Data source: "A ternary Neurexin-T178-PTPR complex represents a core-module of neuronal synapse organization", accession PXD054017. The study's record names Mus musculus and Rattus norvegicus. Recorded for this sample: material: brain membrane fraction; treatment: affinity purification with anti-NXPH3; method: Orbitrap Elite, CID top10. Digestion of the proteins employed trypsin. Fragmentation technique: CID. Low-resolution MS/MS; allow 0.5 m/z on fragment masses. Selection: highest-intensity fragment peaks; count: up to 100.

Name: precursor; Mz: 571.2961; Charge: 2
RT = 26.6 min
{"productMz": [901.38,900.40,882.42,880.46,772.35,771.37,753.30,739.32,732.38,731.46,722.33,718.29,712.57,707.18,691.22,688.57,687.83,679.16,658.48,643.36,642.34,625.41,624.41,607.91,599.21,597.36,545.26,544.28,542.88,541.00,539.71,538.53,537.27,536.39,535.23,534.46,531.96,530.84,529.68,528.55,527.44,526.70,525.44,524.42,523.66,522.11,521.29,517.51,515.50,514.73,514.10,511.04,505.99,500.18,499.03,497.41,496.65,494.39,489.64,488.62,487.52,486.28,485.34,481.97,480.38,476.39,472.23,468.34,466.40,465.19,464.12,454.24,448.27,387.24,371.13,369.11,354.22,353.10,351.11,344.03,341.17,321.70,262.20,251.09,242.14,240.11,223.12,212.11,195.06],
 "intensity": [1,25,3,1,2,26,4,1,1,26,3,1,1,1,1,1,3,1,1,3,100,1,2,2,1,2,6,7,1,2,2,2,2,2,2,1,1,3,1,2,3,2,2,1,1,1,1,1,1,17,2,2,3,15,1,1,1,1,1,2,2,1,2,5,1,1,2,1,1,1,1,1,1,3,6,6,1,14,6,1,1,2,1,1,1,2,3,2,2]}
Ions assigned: 642.34 (y(6)); 771.37 (y(7)); 900.40 (y(8)); 514.73 (y(9)²⁺); 500.18 (b(4)); 353.10 (b(3)-H2O); 371.13 (b(3)); 882.42 (y(8)-H2O); 643.36 (y(6)+i); 772.35 (y(7)+i); 321.70 (y(6)²⁺); 472.23 (a(4)); 901.38 (y(8)+i)
What it could be:
1) [+42.0106]-AKEEPPSVSR 99%
Formula: C48H80N14O18
Bond coverage: 4 of 9
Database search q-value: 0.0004
Protein match: Lipid droplet assembly factor 1 (Ldaf1, Q922Z1)
Precursor neutral mass: 1140.578 Da
Stretches of unproven order: P5-R10